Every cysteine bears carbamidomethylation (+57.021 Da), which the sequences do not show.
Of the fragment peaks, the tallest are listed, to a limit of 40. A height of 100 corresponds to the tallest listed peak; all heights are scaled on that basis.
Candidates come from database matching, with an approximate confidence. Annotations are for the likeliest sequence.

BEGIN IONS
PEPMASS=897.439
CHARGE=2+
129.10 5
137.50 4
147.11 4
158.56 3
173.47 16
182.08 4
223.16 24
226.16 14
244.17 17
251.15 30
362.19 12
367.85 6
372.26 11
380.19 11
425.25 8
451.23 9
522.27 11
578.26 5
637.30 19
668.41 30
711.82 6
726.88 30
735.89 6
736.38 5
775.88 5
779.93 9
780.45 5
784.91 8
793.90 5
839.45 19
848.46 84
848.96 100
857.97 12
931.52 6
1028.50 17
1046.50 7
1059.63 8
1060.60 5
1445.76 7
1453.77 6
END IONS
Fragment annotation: y1-H2O 129.10; y1 147.11; a2 223.16; y2-H2O 226.16; y2 244.17; b2 251.15; b3-H2O 362.19; y3 372.26; b3 380.19; int(PAQK) 425.25; b4 451.23; b5 522.27; b6 637.30; y6 668.41; b13++ 711.82; b14-H3PO4++ 726.88; y15-H3PO4++ 779.93; precursor-H3PO4++ 848.46; precursor-H3PO4++ isotope 848.96; y9-H3PO4 931.52; b10-H3PO4 1028.50; y14-H3PO4 1445.76
Suggested sequence: HLEAADKGHS[Phospho]PAQKPK (prob. 99%)
Mods: phosphorylation on S10
Formula: C74H121N24O26P
Matched intensity: 78%
Organism: Homo sapiens
Neutral mass: 1792.863 Da

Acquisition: Biological source: Homo sapiens. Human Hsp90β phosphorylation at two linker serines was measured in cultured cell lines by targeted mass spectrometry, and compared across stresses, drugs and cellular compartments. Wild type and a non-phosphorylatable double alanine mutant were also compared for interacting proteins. Mass spectrometer: Orbitrap Fusion.